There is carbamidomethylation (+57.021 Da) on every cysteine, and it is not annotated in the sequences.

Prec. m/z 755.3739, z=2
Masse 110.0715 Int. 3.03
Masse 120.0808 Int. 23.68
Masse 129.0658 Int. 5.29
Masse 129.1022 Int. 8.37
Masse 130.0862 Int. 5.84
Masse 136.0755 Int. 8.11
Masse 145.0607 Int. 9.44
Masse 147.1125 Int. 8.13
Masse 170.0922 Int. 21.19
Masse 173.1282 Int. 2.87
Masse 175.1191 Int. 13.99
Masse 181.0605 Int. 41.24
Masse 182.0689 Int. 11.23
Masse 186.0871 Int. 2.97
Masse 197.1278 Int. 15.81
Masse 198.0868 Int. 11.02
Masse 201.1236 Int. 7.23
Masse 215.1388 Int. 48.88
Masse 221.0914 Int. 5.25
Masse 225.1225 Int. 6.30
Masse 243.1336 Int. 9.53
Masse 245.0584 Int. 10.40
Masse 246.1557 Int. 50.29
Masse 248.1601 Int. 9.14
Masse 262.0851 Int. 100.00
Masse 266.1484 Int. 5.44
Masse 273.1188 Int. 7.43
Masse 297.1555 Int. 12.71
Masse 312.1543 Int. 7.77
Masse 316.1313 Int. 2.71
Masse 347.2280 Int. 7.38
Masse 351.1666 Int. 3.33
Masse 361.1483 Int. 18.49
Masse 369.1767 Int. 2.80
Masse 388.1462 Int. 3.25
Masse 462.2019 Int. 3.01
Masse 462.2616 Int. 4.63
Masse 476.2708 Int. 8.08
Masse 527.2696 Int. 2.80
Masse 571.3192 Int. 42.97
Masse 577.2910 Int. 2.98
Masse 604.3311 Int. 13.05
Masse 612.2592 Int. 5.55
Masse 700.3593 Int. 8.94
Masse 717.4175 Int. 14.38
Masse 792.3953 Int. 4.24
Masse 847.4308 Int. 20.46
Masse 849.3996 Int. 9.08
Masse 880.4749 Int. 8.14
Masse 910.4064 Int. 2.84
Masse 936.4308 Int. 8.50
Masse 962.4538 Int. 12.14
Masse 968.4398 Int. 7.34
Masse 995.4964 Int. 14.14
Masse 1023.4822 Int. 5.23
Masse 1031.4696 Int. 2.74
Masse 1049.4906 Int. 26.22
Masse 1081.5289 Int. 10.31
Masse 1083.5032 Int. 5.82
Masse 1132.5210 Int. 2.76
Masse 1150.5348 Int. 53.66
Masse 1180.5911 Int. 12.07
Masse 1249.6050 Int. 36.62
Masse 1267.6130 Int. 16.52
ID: EISGQDYIQEVTK - firm
PTMs: none | Formula: C65H104N16O25 | Monoisotopic mass: 1508.7359 Da | Cleavages seen: 10 of 12 | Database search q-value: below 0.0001 | Neutral mass: 1508.733 Da | Residues the ladder does not order: E1-I2, G4-Q5
Matched peaks: 215.1388 is a(2); 1249.6050 is y(11)-H2O; 1267.6130 is y(11); 717.4175 is y(6); 995.4964 is y(8); 604.3311 is y(5); 1180.5911 is y(10); 243.1336 is b(2); 248.1601 is y(2); 129.1022 is y(1)-H2O; 880.4749 is y(7); 147.1125 is y(1); 136.0755 is imm Y; 476.2708 is y(4); 312.1543 is b(3)-H2O; 273.1188 is int. SGQ; 347.2280 is y(3); 225.1225 is b(2)-H2O; 130.0862 is y(1)-NH3; 612.2592 is b(6)-H2O; 388.1462 is int. SGQD; 369.1767 is b(4)-H2O
Likely also present: NM(+15.99)VTSDFEPLDAR (2+), giving 175.1191 is y(1); 246.1557 is y(2); 262.0851 is b(2); 462.2019 is b(4); 571.3192 is y(5); 700.3593 is y(6); 847.4308 is y(7); 962.4538 is y(8); 1049.4906 is y(9); 1150.5348 is y(10)

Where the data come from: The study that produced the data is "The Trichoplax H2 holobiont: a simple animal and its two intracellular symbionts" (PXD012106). Taxon: Trichoplax sp. H2. Proteins were subjected to digestion with trypsin. The spectra come from Q Exactive, and fragmentation was by HCD.